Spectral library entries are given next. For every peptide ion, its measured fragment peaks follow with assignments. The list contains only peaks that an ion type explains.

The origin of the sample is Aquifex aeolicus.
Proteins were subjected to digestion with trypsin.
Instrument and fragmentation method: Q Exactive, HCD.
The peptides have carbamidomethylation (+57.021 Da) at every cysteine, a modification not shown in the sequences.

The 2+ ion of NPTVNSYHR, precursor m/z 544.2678
876.430 = 49 <y7>, 775.383 = 53 <y6>, 676.315 = 100 <y5>, 562.274 = 25 <y4>,
535.754 = 19 <precursor-17^2>, 535.268 = 8 <precursor-18^2>, 487.246 = 48 <y8^2>, 429.716 = 16 <y7-18^2>,
312.178 = 11 <y2>, 296.123 = 8 <b3-17>, 295.139 = 15 <b3-18>, 285.155 = 13 <a3>,
212.103 = 22 <b2>, 199.108 = 8 <internal PT>, 195.076 = 16 <b2-17>, 184.107 = 9 <a2>,
175.119 = 31 <y1>, 171.112 = 10 <internal PT-28>
ID confidence: 99%

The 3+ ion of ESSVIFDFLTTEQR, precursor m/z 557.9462
1156.565 = 2 <y9>, 1138.557 = 3 <y9-18>, 1009.492 = 7 <y8>, 992.476 = 2 <y8-17>,
991.485 = 6 <y8-18>, 894.469 = 9 <y7>, 876.463 = 4 <y7-18>, 778.364 = 8 <b7>,
747.399 = 25 <y6>, 729.394 = 6 <y6-18>, 645.320 = 3 <b6-18>, 634.315 = 100 <y5>,
616.307 = 4 <y5-18>, 533.268 = 40 <y4>, 523.259 = 2 <internal IFDF>, 516.270 = 6 <b5>,
498.255 = 11 <b5-18>, 488.271 = 3 <a5>, 438.733 = 3 <y7-18^2>, 432.220 = 15 <y3>,
410.171 = 6 <internal FDF>, 403.182 = 9 <b4>, 385.172 = 26 <b4-18>, 376.186 = 11 <internal IFD>,
308.654 = 2 <y5-18^2>, 304.115 = 3 <b3>, 303.177 = 21 <y2>, 286.150 = 4 <y2-17>,
286.104 = 8 <b3-18>, 274.140 = 2 <internal SSV>, 263.102 = 14 <internal FD>, 261.159 = 5 <internal IF>,
256.129 = 2 <internal SSV-18>, 235.107 = 8 <internal FD-28>, 233.165 = 11 <internal IF-28>, 217.080 = 2 <b2>,
215.138 = 4 <internal LT>, 199.070 = 4 <b2-18>, 197.128 = 3 <internal LT-18>, 189.086 = 4 <a2>,
187.143 = 3 <internal LT-28>, 187.108 = 6 <internal SV>, 175.120 = 11 <y1>, 159.113 = 6 <internal SV-28>
ID confidence: 99%

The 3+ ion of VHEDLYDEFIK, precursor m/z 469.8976
814.404 = 23 <y6>, 651.338 = 100 <y5>, 594.289 = 79 <b5>, 566.297 = 40 <a5>,
536.310 = 36 <y4>, 518.291 = 20 <y4-18>, 495.224 = 15 <internal HEDL>, 481.205 = 96 <b4>,
407.267 = 22 <y3>, 392.145 = 39 <internal DEF>, 382.136 = 24 <internal HED>, 366.176 = 14 <b3>,
260.197 = 50 <y2>, 237.134 = 54 <b2>, 209.141 = 13 <a2>
ID confidence: 99%

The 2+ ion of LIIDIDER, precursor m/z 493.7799
873.467 = 17 <y7>, 760.382 = 100 <y6>, 647.298 = 37 <y5>, 532.272 = 24 <y4>,
455.287 = 2 <b4>, 419.188 = 3 <y3>, 402.163 = 2 <y3-17>, 342.203 = 4 <internal IID>,
304.161 = 42 <y2>, 227.175 = 33 <b2>, 199.180 = 85 <a2>, 175.119 = 29 <y1>,
159.094 = 5 <y1-17+i>, 158.092 = 31 <y1-17>
ID confidence: 99%